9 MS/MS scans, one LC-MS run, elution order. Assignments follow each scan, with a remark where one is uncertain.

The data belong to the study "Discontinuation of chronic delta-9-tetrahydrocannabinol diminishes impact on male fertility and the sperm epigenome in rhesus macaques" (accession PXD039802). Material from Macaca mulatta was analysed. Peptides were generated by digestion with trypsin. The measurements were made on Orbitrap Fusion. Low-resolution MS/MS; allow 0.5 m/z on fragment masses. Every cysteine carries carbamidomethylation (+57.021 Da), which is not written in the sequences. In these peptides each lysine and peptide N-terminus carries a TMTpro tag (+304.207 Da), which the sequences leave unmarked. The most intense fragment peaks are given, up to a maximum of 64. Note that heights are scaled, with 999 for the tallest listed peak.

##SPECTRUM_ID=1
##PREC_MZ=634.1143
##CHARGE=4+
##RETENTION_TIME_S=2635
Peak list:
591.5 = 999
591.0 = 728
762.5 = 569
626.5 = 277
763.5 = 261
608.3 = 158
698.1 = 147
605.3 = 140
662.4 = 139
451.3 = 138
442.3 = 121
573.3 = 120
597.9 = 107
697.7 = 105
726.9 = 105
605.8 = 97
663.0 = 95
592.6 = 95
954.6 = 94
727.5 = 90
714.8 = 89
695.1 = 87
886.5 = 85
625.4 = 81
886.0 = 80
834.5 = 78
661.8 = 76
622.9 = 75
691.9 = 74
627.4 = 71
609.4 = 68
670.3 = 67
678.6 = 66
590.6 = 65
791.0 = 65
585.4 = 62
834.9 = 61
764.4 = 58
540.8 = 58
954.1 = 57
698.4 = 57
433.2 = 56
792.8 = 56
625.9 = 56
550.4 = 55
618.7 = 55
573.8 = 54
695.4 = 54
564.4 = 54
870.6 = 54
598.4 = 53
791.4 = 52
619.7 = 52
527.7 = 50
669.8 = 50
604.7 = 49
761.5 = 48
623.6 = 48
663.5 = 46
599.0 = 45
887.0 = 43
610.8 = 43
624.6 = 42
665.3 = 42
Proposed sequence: HPSPAASQEEKPDVK at M+1
P(correct): 99%
Backbone bonds with an ion: 9 of 14; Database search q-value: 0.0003
Ion assignments:
y1 +K: 451.3
y2 +V: 550.4
y3 +D: 665.3
y4 +P: 762.5
y5^2 +K: 597.9
y6^2 +E: 662.4
y7^2 +E: 726.9
y14^3: 698.1
b1 +H: 442.3
b3 +PS: 626.5
b9^2: 605.3
b11^3 +EK: 591.0
b3-H2O: 608.3
b3-H2O+i: 609.4
b3+i: 627.4
y4+i: 763.5

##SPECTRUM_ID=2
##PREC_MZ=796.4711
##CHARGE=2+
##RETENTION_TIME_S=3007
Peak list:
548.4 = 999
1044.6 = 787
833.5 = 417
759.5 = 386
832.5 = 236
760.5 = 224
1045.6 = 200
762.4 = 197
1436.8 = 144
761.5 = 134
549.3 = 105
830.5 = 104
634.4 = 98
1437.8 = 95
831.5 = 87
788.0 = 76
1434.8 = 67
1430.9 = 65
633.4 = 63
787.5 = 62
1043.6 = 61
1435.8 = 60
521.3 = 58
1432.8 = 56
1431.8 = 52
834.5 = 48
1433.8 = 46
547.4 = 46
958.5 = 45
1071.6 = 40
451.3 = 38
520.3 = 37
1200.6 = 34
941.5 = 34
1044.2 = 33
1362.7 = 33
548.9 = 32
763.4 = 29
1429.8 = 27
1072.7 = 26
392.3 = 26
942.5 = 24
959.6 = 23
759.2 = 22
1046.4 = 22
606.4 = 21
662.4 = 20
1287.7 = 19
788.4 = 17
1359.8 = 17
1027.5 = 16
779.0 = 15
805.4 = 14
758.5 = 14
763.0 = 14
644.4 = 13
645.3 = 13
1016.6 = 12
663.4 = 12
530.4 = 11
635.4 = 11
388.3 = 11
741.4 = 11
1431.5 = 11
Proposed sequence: SQ[Deamidated]IQAPNPK
P(correct): 55%
Also possible: SQIQ[Deamidated]APNPK [40%]
Ion assignments (top candidate):
y1 +K: 451.3
y2 +P: 548.4
y3 +N: 662.4
y4 +P: 759.5
y5 +A: 830.5
y6 +Q: 958.5
y7 +I: 1071.6
y8 +Q[Deamidated]: 1200.6
b1 +S: 392.3
b2 +Q[Deamidated]: 521.3
b3 +I: 634.4
b4 +Q: 762.4
b5 +A: 833.5
b7 +PN: 1044.6
y2-H2O: 530.4
y3-H2O: 644.4
y6-NH3: 941.5
b7-NH3: 1027.5
a3: 606.4
prec-H2O^2: 787.5
b3+i: 635.4
y4+i: 760.5
b5+i: 834.5
y6-NH3+i: 942.5
y6+i: 959.6
b7+i: 1045.6
y7+i: 1072.7

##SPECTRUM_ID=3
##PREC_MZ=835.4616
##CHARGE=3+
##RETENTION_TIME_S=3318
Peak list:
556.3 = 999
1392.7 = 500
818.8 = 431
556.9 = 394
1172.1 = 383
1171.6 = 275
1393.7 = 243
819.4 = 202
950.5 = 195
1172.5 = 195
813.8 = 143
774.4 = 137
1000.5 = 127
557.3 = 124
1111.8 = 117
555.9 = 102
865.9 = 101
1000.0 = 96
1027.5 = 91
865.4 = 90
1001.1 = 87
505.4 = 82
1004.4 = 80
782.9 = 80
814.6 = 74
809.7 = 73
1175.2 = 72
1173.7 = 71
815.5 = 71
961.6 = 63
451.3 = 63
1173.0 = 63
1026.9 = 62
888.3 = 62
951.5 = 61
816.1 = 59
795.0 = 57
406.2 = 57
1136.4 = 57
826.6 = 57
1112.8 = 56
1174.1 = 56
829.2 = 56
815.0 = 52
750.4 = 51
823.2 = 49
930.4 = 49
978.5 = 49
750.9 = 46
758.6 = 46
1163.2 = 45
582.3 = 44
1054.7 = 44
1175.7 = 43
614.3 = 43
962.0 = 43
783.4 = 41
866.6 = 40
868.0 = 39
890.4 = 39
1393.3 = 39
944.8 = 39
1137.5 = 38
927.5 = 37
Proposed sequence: TVPGDTESEGDPKMK at M+1
P(correct): 99%
Backbone bonds with an ion: 7 of 14; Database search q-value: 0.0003; From protein: ADAM metallopeptidase domain 7 (ADAM7, A0A5K1VF20); Location: 179-193
Ion assignments:
y1 +K: 451.3
y2 +M: 582.3
y4 +PK: 1111.8
y4^2: 556.3
y8^2: 750.4
y10^2 +TE: 865.9
y13^2 +PGD: 1000.0
b1 +T: 406.2
b2 +V: 505.4
b5 +PGD: 774.4
b11: 1392.7
b13^2 +PK: 961.6
b14^2 +M: 1027.5
y4+i: 1112.8

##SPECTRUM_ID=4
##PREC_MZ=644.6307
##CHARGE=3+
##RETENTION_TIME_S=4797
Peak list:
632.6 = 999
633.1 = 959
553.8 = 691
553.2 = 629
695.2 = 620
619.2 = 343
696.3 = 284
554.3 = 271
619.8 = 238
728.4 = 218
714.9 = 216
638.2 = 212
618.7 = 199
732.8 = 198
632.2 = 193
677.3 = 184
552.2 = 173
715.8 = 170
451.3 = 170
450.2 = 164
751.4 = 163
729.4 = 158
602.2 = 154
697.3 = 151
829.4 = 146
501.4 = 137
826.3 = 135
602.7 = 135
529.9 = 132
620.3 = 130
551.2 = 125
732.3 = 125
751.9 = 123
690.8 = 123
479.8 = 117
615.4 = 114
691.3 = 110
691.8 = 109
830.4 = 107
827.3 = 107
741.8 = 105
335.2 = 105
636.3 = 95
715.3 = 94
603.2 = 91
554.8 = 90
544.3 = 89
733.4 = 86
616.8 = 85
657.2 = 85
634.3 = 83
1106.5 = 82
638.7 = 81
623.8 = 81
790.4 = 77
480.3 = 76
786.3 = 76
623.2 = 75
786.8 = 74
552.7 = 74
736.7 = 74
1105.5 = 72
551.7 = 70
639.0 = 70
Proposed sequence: YFLTM[Oxidation]EMGSTDCR at M+1
P(correct): 99%
Backbone bonds with an ion: 9 of 12; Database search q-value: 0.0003
Ion assignments:
y2 +CR: 335.2
y3 +D: 450.2
y4 +T: 551.2
y5 +S: 638.2
y6 +G: 695.2
y7 +M: 826.3
y9^2 +M[Oxidation]E: 552.2
y10^2 +T: 602.2
b2 +YF: 615.4
b3 +L: 728.4
b4 +T: 829.4
b6 +M[Oxidation]E: 1105.5
b6^2: 553.8
b7^2 +M: 619.2
b9^2 +GS: 690.8
b10^2 +T: 741.8
y12^2 or b10-H2O^2: 732.3
y6+i: 696.3

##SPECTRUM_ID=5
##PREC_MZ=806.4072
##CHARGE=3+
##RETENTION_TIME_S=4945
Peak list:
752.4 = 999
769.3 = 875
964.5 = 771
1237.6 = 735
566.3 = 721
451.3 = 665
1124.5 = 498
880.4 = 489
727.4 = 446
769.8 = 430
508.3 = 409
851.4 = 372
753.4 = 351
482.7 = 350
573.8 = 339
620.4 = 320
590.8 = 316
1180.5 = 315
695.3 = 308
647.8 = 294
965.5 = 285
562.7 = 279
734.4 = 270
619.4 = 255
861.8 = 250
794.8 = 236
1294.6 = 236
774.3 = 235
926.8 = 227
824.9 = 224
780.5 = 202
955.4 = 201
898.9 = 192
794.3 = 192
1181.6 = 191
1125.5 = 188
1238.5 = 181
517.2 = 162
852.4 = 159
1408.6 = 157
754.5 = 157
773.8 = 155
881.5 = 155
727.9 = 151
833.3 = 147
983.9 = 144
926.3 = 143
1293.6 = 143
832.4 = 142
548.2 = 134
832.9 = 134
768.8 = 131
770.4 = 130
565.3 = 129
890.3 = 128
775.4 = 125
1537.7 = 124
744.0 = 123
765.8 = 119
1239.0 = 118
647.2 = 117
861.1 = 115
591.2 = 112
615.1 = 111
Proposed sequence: SN[Deamidated]LCALCIGNEQGEDK
P(correct): 95%
Error: +5.7 ppm; Backbone bonds with an ion: 13 of 15; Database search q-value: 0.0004
Ion assignments:
y1 +K: 451.3
y2 +D: 566.3
y3 +E: 695.3
y4 +G: 752.4
y5 +Q: 880.4
y8 +GNE: 1180.5
y8^2: 590.8
y9 +I: 1293.6
y9^2: 647.2
y10^2 +C: 727.4
b3 +SN[Deamidated]L: 620.4
b4 +C: 780.5
b5 +A: 851.4
b6 +L: 964.5
b6^2: 482.7
b7 +C: 1124.5
b8 +I: 1237.6
b8^2: 619.4
b9 +G: 1294.6
b10 +N: 1408.6
b11 +E: 1537.7
b11^2: 769.3
b13^2 +QG: 861.8
b14^2 +E: 926.3
b15^2 +D: 983.9
y4-H2O: 734.4
b7^2 or y7^2: 562.7
b5-H2O or b12^2: 833.3
y4+i: 753.4
b5+i: 852.4
y5+i: 881.5
b6+i: 965.5
b7+i: 1125.5
y8+i: 1181.6
b8+i: 1238.5

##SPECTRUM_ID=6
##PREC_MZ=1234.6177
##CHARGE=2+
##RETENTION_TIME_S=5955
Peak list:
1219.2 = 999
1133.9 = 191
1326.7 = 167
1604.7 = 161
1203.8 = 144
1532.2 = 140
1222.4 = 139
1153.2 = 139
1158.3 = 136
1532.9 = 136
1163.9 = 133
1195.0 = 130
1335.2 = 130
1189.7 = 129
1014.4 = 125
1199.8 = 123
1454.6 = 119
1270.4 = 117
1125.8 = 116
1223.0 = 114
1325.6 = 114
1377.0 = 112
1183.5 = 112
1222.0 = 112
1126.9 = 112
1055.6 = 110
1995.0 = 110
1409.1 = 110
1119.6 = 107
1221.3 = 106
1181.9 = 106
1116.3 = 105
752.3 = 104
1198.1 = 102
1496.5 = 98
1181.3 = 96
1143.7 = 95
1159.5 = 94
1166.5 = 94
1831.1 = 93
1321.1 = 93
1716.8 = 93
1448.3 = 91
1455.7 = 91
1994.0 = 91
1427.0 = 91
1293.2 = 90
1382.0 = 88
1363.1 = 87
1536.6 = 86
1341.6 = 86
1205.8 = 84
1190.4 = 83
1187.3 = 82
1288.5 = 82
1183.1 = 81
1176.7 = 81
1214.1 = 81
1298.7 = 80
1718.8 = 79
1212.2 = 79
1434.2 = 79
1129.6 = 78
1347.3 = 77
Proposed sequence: AVYTCN[Deamidated]EGYQLLGEINYR
P(correct): 45%
Also possible: AVYTCNEGYQLLGEIN[Deamidated]YR [10%]
Ion assignments (top candidate):
y11: 1325.6
y12 +E: 1454.6
y16: 1994.0
b6: 1014.4
b7 +E: 1143.7
b11: 1604.7
b8-NH3: 1183.5
y12+i: 1455.7
y16+i: 1995.0

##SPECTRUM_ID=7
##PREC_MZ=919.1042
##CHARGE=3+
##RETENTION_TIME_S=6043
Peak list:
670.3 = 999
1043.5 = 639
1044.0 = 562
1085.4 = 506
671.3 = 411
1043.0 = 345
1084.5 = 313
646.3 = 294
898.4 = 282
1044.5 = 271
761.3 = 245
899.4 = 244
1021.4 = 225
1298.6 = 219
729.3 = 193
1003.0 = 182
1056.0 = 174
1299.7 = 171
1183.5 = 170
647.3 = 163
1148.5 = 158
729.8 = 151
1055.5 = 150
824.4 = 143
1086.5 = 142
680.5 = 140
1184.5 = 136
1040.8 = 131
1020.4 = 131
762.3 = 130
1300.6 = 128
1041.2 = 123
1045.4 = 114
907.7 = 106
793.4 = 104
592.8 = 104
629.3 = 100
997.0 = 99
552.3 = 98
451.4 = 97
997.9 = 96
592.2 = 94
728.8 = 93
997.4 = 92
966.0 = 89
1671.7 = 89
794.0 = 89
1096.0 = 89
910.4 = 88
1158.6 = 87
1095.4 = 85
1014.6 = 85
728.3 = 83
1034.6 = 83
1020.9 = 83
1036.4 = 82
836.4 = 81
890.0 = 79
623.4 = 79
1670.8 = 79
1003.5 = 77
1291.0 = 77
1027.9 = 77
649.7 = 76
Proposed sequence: unidentified

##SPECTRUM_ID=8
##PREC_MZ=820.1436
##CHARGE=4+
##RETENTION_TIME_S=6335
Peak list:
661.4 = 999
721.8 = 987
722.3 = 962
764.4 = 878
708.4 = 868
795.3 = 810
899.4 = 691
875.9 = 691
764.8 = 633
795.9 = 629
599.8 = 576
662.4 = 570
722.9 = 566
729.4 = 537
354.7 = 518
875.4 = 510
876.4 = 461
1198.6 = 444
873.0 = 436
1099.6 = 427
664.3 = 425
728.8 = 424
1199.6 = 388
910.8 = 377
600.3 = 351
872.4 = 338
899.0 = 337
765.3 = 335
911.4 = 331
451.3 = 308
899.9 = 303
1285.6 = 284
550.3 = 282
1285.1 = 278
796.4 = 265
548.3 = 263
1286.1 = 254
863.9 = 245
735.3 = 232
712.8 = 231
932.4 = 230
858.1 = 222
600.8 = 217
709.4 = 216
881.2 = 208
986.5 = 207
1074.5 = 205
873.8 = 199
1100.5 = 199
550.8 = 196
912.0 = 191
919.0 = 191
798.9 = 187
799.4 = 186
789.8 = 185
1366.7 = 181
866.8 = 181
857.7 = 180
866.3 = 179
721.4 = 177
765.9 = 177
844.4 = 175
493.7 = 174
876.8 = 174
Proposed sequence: YAQDFGLVEEACFPYTGN[Deamidated]DSPCK
P(correct): 65%
Also possible: YAQDFGLVEEACFPYTGNDSPCK at M+1 [25%]
Ion assignments (top candidate):
y1 +K: 451.3
y3 +PC: 708.4
y4 +S: 795.3
y11^2: 795.9
y12^2 +C: 875.9
y13^2 +A: 911.4
b6: 986.5
b7 +L: 1099.6
b8 +V: 1198.6
b11^2 +EEA: 764.4
b12^2 +C: 844.4
b20^2: 1285.6
y12-H2O^2: 866.8
y3+i: 709.4
b7+i: 1100.5
b8+i: 1199.6

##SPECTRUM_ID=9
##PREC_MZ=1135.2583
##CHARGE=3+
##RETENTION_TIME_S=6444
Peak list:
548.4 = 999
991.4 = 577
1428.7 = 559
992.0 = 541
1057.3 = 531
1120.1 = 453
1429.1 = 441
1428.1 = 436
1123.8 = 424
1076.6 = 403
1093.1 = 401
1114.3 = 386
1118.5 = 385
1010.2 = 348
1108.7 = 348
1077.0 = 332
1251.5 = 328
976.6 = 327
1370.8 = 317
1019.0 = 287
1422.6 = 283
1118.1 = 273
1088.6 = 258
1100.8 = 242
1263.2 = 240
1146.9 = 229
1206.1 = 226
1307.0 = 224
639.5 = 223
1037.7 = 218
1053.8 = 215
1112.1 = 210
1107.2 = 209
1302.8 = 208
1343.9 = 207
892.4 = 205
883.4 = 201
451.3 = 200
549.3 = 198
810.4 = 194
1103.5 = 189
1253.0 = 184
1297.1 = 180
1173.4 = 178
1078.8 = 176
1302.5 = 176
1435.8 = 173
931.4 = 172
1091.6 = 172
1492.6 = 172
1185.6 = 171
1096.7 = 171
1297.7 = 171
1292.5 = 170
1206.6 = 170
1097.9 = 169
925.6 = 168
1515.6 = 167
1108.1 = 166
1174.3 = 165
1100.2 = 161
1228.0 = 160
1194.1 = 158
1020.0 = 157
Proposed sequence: DQLKEVWEETDGLDPNDFDPK at M+1
P(correct): 85%
Also possible: DQLKEVWEETDGLDPN[Deamidated]DFDPK [10%]; DQ[Deamidated]LKEVWEETDGLDPNDFDPK [5%]
Backbone bonds with an ion: 8 of 20; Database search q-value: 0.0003
Ion assignments (top candidate):
y1 +K: 451.3
y2 +P: 548.4
y4 +FD: 810.4
y5 +D: 925.6
y8 +DPN: 1251.5
y20^2: 1492.6
b11^2: 991.4
b13^2 +GL: 1076.6
b17^2: 1297.1
b18^2 +F: 1370.8
b19^2 or y19^2: 1428.1
y2+i: 549.3